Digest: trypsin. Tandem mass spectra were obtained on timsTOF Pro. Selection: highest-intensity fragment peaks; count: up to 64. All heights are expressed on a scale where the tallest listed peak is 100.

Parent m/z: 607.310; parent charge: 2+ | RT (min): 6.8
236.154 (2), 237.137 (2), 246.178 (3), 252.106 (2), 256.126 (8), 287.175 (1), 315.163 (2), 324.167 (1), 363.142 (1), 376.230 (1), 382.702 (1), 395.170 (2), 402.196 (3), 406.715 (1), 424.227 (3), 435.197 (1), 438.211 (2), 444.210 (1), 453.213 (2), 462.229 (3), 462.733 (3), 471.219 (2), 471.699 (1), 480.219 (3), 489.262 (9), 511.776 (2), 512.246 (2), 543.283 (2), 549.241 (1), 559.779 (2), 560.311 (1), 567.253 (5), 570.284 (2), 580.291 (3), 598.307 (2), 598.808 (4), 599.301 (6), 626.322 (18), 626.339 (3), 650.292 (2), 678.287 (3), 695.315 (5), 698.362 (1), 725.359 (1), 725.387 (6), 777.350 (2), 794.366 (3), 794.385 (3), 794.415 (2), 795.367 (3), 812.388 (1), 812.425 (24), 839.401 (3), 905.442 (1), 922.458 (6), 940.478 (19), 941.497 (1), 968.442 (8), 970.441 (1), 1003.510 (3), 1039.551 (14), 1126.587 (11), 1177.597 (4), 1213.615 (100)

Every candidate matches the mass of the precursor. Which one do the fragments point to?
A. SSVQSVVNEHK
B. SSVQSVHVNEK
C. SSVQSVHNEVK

C - SSVQSVHNEVK. b and y ions matched in the spectrum: 8 for A, 10 for B and 13 for C.

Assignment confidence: confident
Fragment matches:
246.178,y2
252.106,HN internal
256.126,b3-H2O
315.163,SVQ internal
324.167,SVH internal
402.196,b4
406.715,y7^2
438.211,SVHN internal
462.229,y8-NH3^2
462.733,y8-NH3^2 13C
471.219,b5-H2O
480.219,VHNE internal
489.262,y4
511.776,y9-NH3^2
570.284,b6-H2O
598.307,p-H2O^2
598.808,p-NH3^2
626.322,y5
725.359,b7
725.387,y6
794.415,y7-H2O
812.425,y7
839.401,b8
922.458,y8-H2O
940.478,y8
968.442,b9
1039.551,y9
1126.587,y10
1213.615,p